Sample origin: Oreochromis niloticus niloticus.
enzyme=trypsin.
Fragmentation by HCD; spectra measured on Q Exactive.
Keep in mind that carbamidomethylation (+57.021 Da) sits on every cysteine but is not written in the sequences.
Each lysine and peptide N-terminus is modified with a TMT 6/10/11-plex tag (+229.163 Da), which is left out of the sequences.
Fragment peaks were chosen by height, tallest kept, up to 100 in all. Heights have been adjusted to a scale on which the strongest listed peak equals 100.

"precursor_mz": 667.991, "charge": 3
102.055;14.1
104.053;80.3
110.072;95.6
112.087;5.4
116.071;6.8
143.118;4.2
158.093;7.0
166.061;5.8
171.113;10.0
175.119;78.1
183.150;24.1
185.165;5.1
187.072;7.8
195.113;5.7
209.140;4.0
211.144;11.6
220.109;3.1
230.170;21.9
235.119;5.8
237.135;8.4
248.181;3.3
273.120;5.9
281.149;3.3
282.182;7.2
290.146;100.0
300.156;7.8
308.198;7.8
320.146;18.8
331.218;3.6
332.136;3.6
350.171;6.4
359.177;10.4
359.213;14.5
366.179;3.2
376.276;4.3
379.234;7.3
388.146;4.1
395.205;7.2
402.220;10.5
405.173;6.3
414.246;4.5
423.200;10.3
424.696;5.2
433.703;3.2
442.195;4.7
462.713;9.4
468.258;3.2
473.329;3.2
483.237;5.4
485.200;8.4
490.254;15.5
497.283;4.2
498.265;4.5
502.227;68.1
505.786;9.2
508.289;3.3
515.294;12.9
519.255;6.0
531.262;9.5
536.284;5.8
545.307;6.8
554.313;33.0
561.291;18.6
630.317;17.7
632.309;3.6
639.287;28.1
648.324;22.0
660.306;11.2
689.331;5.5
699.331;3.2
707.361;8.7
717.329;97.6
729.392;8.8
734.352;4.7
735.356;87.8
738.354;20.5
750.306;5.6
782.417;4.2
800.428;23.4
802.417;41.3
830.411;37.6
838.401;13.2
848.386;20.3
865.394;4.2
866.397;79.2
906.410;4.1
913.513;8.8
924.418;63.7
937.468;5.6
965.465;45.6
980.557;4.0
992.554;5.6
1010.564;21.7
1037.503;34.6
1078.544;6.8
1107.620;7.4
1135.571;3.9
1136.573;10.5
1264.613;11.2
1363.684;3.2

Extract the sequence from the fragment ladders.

The neutral mass of the precursor (m/z 667.991, 3+) is 2000.951 Da.

y-ion ladder, read starting at the C-terminus, from H2O plus a proton (19.018):
y1 175.119: +156.101 = R
y2 290.146: +115.027 = D
y3 405.173: +115.027 = D
y4 502.227: +97.054 = P
y5 639.287: +137.060 = H
y6 738.354: +99.067 = V
y(n) 924.418: +186.064 = a mass that would fit W, or A + D, or E + G
y(n) 1037.503: +113.085 = L/I
y(n) 1136.573: +99.070 = V
From the final y ion to the full peptide (MH+): 865.39 = a gap that this step does not resolve

For the b series, read from the N-terminus and start from a proton (1.007):
b1 359.213: +358.206 = E with the terminal +229.16
b2 490.254: +131.041 = M
b3 561.291: +71.037 = A
b4 648.324: +87.033 = S
b5 735.356: +87.032 = S
b6 866.397: +131.041 = M
b7 965.465: +99.068 = V
b8 1078.544: +113.079 = L/I
b9 1135.571: +57.027 = G
b10 1264.613: +129.042 = E
b11 1363.684: +99.071 = V

Match: EMASSMVIGEVHPDDR, calculated mass 2000.950 Da. These steps cannot tell L from I.

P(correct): 99%
Peak labels: 102.055 -> Imm-E | 104.053 -> Imm-M | 110.072 -> Imm-H | 112.087 -> Imm-R-NH3 | 143.118 -> internal IG-CO | 158.093 -> y1-NH3 | 171.113 -> internal IG | 175.119 -> y1 | 187.072 -> internal GE | 209.140 -> internal VH-CO | 230.170 -> whole tag | 235.119 -> internal HP | 237.135 -> internal VH | 273.120 -> y2-NH3 | 290.146 -> y2 | 300.156 -> internal IGE | 320.146 -> y5++ | 331.218 -> a1 | 359.213 -> b1 | 366.179 -> internal EVH | 388.146 -> y3-NH3 | 405.173 -> y3 | 423.200 -> internal GEVH | 462.713 -> y8++ | 485.200 -> y4-NH3 | 490.254 -> b2 | 502.227 -> y4 | 519.255 -> y9++ | 561.291 -> b3 | 630.317 -> b4-H2O | 639.287 -> y5 | 648.324 -> b4 | 707.361 -> a5 | 735.356 -> b5 | 738.354 -> y6 | 838.401 -> a6 | 848.386 -> b6-H2O | 866.397 -> b6 | 906.410 -> y8-H2O | 924.418 -> y8 | 937.468 -> a7 | 965.465 -> b7 | 1037.503 -> y9 | 1078.544 -> b8 | 1135.571 -> b9 | 1136.573 -> y10 | 1264.613 -> b10 | 1363.684 -> b11